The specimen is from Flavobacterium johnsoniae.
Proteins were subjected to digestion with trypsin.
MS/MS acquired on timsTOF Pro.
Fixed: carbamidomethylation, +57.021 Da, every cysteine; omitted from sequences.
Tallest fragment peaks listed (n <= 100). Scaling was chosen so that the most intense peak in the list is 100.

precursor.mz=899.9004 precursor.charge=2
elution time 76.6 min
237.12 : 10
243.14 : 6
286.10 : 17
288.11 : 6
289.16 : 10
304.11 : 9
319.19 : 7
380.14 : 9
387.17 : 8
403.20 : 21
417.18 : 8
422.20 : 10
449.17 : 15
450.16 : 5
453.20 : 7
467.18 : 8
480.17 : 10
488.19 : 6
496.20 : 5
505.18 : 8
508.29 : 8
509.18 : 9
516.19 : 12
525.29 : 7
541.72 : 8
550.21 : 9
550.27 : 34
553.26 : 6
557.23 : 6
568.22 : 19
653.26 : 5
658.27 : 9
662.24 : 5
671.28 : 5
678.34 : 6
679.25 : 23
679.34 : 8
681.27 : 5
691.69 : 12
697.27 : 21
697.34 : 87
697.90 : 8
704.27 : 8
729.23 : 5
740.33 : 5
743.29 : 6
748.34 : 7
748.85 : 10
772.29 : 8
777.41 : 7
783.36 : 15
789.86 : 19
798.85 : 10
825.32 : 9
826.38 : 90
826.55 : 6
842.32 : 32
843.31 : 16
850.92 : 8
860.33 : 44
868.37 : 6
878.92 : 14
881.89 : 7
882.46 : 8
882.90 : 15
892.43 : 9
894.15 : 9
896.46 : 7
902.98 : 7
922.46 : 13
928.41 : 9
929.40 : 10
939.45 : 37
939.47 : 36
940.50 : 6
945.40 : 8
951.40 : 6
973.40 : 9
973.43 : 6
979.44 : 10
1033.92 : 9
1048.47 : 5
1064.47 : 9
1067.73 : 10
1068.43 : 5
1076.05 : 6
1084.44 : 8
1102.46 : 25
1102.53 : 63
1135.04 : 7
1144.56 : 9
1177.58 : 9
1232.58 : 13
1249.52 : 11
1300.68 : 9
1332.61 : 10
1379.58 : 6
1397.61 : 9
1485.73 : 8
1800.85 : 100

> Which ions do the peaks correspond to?
  289.16 y(2) +NR
  403.20 y(3) +N
  550.27 y(4) +F
  697.34 y(5) +F
  826.38 y(6) +E
  939.47 y(7) +L
  1102.53 y(8) +Y
  1332.61 y(10) +TE
  748.34 y(11)(2+) +Y
  798.85 y(12)(2+) +T
  304.11 b(3) +DST
  467.18 b(4) +Y
  568.22 b(5) +T
  697.27 b(6) +E
  860.33 b(7) +Y
  973.40 b(8) +L
  1102.46 b(9) +E
  1249.52 b(10) +F
  789.86 y(12)-H2O(2+)
  449.17 b(4)-H2O
  550.21 b(5)-H2O
  679.25 b(6)-H2O
  842.32 b(7)-H2O
  1084.44 b(9)-H2O

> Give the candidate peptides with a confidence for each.
DSTYTEYLEFFNNR
Chance of being right: 99%
Runners-up: none

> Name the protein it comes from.
Hypothetical lipoprotein (Fjoh_4891, A5FA84), residues 91 to 104.

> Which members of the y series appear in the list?
y2, y3, y4, y5, y6, y7, y8, y10, y11 and y12.